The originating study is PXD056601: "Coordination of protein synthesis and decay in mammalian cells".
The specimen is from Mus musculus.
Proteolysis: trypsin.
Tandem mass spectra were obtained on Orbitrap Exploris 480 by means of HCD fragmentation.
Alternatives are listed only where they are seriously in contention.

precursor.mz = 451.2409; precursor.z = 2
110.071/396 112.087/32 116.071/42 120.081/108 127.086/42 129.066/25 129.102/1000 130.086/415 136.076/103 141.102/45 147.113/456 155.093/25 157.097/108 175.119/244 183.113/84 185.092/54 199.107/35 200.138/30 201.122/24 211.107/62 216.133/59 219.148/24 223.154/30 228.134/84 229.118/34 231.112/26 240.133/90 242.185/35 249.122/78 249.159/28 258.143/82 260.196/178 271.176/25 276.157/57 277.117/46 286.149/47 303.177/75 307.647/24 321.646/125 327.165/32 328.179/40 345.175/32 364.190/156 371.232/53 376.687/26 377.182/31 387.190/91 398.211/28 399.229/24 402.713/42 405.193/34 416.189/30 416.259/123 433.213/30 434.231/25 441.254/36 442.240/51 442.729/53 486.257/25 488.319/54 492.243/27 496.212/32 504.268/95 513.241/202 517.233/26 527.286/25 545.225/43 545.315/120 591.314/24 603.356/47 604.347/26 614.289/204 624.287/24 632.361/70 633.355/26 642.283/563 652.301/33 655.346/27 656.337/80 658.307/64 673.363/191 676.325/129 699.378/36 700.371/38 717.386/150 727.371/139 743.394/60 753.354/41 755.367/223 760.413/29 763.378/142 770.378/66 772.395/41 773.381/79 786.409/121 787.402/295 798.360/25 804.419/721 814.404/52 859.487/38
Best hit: PSGRDELK, probability 99%
Modifications: none; Formula: C37H64N12O14; Precursor mass error: +0.8 ppm; Backbone bonds with an ion: 6 of 7; Protein's organism: Mus musculus; Neutral mass: 900.467 Da; Termini: one end was not made by the enzyme; Residues whose order the peaks leave open: G3-R4
Peak identities: 112.087 [Imm-R-NH3] | 129.102 [y1-H2O] | 130.086 [y1-NH3] | 147.113 [y1] | 157.097 [a2] | 185.092 [b2] | 242.185 [y2-H2O] | 260.196 [y2] | 321.646 [b6++] | 371.232 [y3-H2O] | 398.211 [b4] | 402.713 [y7++] | 416.189 [internal-SGRD] | 442.729 [prec-NH3++] | 486.257 [y4-H2O] | 496.212 [b5-NH3] | 504.268 [y4] | 513.241 [b5] | 614.289 [a6] | 642.283 [b6] | 699.378 [y6-H2O] | 717.386 [y6] | 727.371 [a7] | 755.367 [b7] | 786.409 [y7-H2O] | 804.419 [y7]